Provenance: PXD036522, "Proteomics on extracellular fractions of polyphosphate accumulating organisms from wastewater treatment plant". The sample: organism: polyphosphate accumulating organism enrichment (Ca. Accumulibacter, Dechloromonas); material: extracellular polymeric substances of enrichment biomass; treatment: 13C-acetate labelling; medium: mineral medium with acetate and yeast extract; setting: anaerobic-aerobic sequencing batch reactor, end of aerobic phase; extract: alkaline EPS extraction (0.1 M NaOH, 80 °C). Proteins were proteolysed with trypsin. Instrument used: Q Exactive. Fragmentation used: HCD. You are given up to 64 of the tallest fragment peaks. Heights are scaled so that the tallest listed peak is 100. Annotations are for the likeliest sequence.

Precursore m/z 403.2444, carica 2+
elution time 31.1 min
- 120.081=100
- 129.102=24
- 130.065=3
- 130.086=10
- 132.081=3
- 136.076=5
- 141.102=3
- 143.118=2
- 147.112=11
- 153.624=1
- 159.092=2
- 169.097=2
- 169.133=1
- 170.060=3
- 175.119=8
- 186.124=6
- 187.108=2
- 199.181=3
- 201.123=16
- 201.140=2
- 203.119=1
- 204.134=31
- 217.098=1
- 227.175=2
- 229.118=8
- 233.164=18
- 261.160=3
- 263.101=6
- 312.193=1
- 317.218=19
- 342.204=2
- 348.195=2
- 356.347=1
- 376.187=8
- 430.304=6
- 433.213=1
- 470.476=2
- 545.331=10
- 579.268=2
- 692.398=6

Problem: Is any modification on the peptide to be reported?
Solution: No modification to report.

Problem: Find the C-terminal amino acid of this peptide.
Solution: K, that is, lysine.

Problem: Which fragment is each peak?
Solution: {"y1+ +K": 147.112, "y2+ +G": 204.134, "y3+ +L": 317.218, "y4+ +I": 430.304, "y5+ +D": 545.331, "y6+ +F": 692.398, "b2+ +LF": 261.160, "b3+ +D": 376.187, "y1-H2O+": 129.102, "y1-NH3+": 130.086, "y2-H2O+": 186.124, "y2-NH3+": 187.108, "a2+": 233.164, "a3+": 348.195, "IL-CO internal": 199.181, "DI-CO internal": 201.123, "IL internal": 227.175, "DI internal": 229.118, "FD internal": 263.101, "DIL internal": 342.204, "imm. F": 120.081}

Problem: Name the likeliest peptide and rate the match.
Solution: LFDILGK (almost certain)

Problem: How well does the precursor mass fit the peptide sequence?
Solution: By calculation the m/z is 403.2445, which means an error of -0.4 ppm.

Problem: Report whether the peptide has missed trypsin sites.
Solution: Zero missed sites.